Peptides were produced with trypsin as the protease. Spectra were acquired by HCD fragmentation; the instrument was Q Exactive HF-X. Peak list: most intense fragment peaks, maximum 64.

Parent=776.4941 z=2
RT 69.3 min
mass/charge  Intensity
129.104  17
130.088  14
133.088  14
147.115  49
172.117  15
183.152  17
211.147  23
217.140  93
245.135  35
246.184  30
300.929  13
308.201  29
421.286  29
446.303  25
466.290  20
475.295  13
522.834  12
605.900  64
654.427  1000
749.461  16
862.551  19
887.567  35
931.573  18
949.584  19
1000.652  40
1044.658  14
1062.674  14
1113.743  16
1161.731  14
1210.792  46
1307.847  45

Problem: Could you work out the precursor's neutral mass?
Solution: 1550.974 Da, i.e. (m/z − 1.00728) × 2.

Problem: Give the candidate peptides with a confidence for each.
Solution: MIPPIISQLISLVK
Confidence: 0.99
Lower-ranked matches: none in contention

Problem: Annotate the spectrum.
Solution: 654.427 [y12++] | 217.140 [a2] | 605.900 [y11++] | 147.115 [y1] | 1210.792 [y11] | 1307.847 [y12] | 1000.652 [y9] | 887.567 [y8] | 245.135 [b2] | 246.184 [y2] | 421.286 [internal IPPI] | 308.201 [internal IPP] | 446.303 [y4] | 211.147 [internal IP] | 129.104 [y1-H2O] | 183.152 [internal IP-CO] | 1113.743 [y10] | 130.088 [y1-NH3]

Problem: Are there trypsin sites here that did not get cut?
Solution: The peptide contains none.